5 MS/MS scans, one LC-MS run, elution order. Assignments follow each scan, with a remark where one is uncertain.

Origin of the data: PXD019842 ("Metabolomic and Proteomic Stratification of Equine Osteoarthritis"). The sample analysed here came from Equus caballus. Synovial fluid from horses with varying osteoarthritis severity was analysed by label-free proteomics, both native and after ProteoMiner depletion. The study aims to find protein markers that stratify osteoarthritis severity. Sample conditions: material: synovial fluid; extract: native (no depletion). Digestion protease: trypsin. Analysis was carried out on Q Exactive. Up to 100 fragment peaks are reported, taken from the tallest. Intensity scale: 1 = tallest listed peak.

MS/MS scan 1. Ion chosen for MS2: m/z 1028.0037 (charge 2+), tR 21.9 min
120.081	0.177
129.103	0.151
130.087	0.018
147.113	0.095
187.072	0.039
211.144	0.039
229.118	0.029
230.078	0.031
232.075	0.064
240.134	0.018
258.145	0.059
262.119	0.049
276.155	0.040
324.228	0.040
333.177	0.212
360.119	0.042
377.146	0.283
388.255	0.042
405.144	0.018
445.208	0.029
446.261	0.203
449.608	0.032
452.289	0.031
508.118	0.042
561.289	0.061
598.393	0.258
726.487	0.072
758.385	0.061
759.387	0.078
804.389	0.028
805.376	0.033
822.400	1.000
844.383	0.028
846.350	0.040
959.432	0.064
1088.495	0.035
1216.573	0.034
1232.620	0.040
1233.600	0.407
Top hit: KQEEMKDMIVETLNSMK at M+1
Confidence in the match: toss-up, 55%
Close rivals: none
Peak identities:
ion	m/z
y1+	147.113
y7+	822.400
b10+	1232.620
y1-H2O+	129.103
y1-NH3+	130.087
y7-H2O+	804.389
y7-NH3+	805.376
b2-NH3+	240.134

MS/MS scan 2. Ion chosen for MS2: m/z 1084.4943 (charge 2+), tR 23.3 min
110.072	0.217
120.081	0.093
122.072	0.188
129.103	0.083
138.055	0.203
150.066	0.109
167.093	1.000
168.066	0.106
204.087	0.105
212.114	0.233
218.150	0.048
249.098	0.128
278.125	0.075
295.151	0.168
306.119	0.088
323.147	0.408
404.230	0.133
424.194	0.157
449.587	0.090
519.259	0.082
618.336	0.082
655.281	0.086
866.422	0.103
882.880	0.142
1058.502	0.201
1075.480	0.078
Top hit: H(+57.02)QTVEQNTDGRNPDDWAK
Confidence in the match: long shot, 20%
Close rivals: (+57.02)-HQTVEQNTDGRNPDDWAK (long shot, 15%)
Same sequence; the site is what is uncertain.
Peak identities (top candidate):
ion	m/z
y2+	218.150
y3+	404.230
y4+	519.259
y9+	1058.502
b2+	323.147
b3+	424.194
b15++	882.880
y1-H2O+	129.103
b2-NH3+	306.119
a1+	167.093
a2+	295.151
precursor-H2O++	1075.480
immonium H	110.072

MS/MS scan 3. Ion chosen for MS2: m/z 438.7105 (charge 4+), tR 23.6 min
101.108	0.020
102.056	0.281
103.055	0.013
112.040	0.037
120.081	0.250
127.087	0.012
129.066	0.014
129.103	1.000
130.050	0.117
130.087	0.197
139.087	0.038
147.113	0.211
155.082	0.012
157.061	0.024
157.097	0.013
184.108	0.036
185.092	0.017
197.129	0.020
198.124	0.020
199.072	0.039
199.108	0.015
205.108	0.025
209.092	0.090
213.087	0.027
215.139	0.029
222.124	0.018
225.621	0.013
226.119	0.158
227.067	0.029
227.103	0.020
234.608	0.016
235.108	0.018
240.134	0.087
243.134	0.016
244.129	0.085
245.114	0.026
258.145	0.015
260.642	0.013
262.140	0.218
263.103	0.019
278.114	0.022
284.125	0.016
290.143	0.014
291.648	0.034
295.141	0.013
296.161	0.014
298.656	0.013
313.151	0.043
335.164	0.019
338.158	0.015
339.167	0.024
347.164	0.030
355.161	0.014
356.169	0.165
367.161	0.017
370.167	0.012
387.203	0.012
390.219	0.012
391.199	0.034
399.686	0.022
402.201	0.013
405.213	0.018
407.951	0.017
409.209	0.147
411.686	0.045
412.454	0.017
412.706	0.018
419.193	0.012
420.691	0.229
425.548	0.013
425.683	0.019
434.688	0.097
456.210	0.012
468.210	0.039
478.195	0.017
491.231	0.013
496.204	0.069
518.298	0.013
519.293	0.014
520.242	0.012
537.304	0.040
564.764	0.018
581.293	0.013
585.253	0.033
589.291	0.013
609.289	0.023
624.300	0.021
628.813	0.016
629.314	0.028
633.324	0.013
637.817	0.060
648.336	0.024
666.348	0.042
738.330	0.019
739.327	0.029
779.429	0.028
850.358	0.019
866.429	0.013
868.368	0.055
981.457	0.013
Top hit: KKEEDWQQMSAQDK at M+1
Confidence in the match: toss-up, 40%
Close rivals: none
Peak identities:
ion	m/z
y1+	147.113
y2+	262.140
b2++	129.103
b4++	258.145
y1-NH3+	130.087
y2-H2O+	244.129
y2-NH3+	245.114
a1+	101.108
immonium E	102.056

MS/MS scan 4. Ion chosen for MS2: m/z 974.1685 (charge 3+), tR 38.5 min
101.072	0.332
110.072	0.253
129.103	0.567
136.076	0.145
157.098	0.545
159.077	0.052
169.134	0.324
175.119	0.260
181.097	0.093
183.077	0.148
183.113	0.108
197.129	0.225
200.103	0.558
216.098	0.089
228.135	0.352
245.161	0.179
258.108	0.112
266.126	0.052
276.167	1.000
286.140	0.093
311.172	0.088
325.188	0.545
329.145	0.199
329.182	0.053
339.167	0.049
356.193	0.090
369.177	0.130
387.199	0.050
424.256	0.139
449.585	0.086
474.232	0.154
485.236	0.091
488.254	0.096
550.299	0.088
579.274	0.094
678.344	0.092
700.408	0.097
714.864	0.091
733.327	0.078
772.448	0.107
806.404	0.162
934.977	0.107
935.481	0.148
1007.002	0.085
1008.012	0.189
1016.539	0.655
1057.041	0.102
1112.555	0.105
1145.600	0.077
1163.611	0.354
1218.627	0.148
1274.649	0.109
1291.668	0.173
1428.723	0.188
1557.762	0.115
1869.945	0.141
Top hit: GVAQEPVQVGSPTIEHQFPLGAVTSDTR
Confidence in the match: near certain, 99%
Close rivals: none
Chemical formula: C127H202N36O43
Precursor mass error: +3.8 ppm
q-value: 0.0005
Species: Equus caballus
Peak identities:
ion	m/z
y1+	175.119
y2+	276.167
y5+	579.274
y6+	678.344
y8+	806.404
y10+	1016.539
y11+	1163.611
y12+	1291.668
y13+	1428.723
y13++	714.864
y14+	1557.762
y17++	934.977
y19++	1007.002
y23++	1218.627
b2+	157.098
b3+	228.135
b4+	356.193
b5+	485.236
y11-H2O+	1145.600
y12-NH3+	1274.649
b4-NH3+	339.167
a2+	129.103
int. PV-CO	169.134
int. PV	197.129
int. AQ	200.103
int. QE	258.108
int. HQ	266.126
int. SPT	286.140
int. PVQ	325.188
int. AQE	329.145
int. GAVT	329.182
int. PVQV	424.256
immonium Q	101.072
immonium H	110.072
y17++ M+1	935.481

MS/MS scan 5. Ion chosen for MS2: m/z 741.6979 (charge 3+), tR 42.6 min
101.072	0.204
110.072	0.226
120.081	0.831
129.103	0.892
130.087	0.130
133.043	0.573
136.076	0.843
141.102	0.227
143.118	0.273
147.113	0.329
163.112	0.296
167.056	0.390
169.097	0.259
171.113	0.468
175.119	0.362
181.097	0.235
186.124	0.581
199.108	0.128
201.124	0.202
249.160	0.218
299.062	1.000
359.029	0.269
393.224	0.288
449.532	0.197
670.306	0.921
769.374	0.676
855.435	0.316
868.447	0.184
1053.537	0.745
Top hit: (+57.02)-VPADTEVVC(+57.02)AAPTAYIDFAR
Confidence in the match: long shot, 35%
Close rivals: none
Peak identities:
ion	m/z
y1+	175.119
y3+	393.224
y7+	855.435
y9+	1053.537
b6+	670.306
b7+	769.374
b8+	868.447
a1+	129.103
int. PA-CO	141.102
int. PA	169.097
int. PT-CO	171.113
int. PT-H2O	181.097
int. PT	199.108
immonium F	120.081
immonium C(cam)	133.043
immonium Y	136.076